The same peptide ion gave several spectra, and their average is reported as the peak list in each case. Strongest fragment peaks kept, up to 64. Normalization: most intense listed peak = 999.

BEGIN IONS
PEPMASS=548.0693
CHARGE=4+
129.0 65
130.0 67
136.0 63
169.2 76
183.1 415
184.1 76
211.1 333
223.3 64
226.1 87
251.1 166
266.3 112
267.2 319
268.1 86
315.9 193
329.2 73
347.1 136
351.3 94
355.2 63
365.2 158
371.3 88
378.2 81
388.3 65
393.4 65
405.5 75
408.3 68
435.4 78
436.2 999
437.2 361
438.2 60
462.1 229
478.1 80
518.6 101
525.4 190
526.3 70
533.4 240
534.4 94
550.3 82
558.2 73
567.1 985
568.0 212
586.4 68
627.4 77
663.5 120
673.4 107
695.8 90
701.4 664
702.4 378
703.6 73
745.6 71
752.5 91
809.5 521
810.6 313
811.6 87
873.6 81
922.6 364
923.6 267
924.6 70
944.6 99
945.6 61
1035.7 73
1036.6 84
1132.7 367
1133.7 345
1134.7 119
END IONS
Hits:
#1 HLNAPPAVSGLPLIGNLHQLK: 99%
Annotated peaks:
388.3	y3 +QLK
525.4	y4 +H
752.5	y6 +NL
809.5	y7 +G
405.5	y7^2
922.6	y8 +I
462.1	y8^2
1035.7	y9 +L
518.6	y9^2
1132.7	y10 +P
567.1	y10^2
378.2	y10^3
695.8	y13^2 +SGL
251.1	b2 +HL
365.2	b3 +N
183.1	b3^2
436.2	b4 +A
533.4	b5 +P
267.2	b5^2
315.9	b6^2 +P
701.4	b7 +A
351.3	b7^2
944.6	b10 +VSG
130.0	y1-NH3
371.3	y3-NH3
347.1	b3-H2O
223.3	a2
408.3	a4
673.4	a7
437.2	b4 M+1
526.3	y4 M+1
534.4	b5 M+1
702.4	b7 M+1
810.6	y7 M+1
923.6	y8 M+1
945.6	b10 M+1

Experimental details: Sample organism: Zea mays. Fragmentation technique: HCD. Fragment tolerance: 0.5 m/z.